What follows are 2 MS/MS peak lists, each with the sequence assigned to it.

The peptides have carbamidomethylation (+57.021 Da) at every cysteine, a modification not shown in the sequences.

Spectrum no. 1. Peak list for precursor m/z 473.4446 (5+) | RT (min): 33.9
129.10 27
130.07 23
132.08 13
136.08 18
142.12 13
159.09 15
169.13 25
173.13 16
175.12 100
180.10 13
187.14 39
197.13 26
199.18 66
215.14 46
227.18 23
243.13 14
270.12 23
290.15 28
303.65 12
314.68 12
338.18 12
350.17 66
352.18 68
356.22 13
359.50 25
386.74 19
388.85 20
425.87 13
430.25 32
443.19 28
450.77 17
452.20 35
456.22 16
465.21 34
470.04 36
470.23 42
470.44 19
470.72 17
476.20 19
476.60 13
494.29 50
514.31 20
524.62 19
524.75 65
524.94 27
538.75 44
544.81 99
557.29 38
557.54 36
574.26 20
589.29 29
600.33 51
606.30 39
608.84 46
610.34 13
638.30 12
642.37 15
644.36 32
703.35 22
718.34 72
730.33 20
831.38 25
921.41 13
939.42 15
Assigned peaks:
* 159.09 = immonium W
* 175.12 = y1
* 359.50 = b8(3+)
* 386.74 = y6(2+)
* 425.87 = b10(3+)
* 450.77 = y7(2+)
* 470.04 = precursor-17(5+)
* 494.29 = y8(2+)
* 514.31 = y4-17
* 538.75 = b8(2+)
* 544.81 = y9(2+)
* 574.26 = b9(2+)
* 600.33 = y10-17(2+)
* 608.84 = y10(2+)
* 642.37 = y5-17
* 644.36 = y11(2+)
* 921.41 = b7-18
* 939.42 = b7
Possible peptides:
1. HWREWGSHAQTSQIQSIRR: probable, 90%
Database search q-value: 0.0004
From protein: Beta-crystallin A3 (CRYBA1, P05813)
Observed mass: 2362.187 Da

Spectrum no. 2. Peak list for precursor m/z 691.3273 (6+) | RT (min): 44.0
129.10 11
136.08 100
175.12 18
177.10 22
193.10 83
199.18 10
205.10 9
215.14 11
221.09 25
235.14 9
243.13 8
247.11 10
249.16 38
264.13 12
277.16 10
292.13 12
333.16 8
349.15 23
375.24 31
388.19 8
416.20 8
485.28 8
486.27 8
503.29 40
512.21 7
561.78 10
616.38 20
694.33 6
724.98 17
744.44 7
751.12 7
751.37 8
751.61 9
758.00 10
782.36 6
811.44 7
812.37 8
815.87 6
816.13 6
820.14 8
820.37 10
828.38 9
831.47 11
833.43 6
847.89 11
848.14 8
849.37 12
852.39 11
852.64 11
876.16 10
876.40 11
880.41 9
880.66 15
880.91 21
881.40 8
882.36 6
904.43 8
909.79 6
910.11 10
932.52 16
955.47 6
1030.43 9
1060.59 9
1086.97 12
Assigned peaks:
* 136.08 = immonium Y
* 175.12 = y1
* 193.10 = a2
* 215.14 = int. LE-28
* 221.09 = b2
* 243.13 = int. LE
* 249.16 = int. YI-28
* 264.13 = int. YQ-28
* 277.16 = int. YI
* 292.13 = int. YQ
* 349.15 = b3
* 375.24 = y3
* 388.19 = int. AQTS
* 485.28 = y4-18
* 486.27 = y4-17
* 503.29 = y4
* 512.21 = b4
* 616.38 = y5
* 744.44 = y6
* 831.47 = y7
* 833.43 = y20(3+)
* 932.52 = y8
* 955.47 = y24(3+)
Possible peptides:
1. GYQYILECDHHGGDYKHWREWGSHAQTSQIQSIR: probable, 90%
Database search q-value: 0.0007
From protein: Beta-crystallin A3 (CRYBA1, P05813)
Observed mass: 4141.920 Da

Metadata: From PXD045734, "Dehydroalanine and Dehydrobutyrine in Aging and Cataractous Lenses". This one is from Homo sapiens. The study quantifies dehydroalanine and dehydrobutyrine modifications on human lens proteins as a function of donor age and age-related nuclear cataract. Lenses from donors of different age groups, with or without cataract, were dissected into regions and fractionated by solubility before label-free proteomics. Sample details: material: lens fiber cells; extract: urea-soluble fraction; lens region: inner nucleus. Enzyme used for proteolysis: trypsin. The instrument in this experiment was Q Exactive; ions were fragmented by HCD.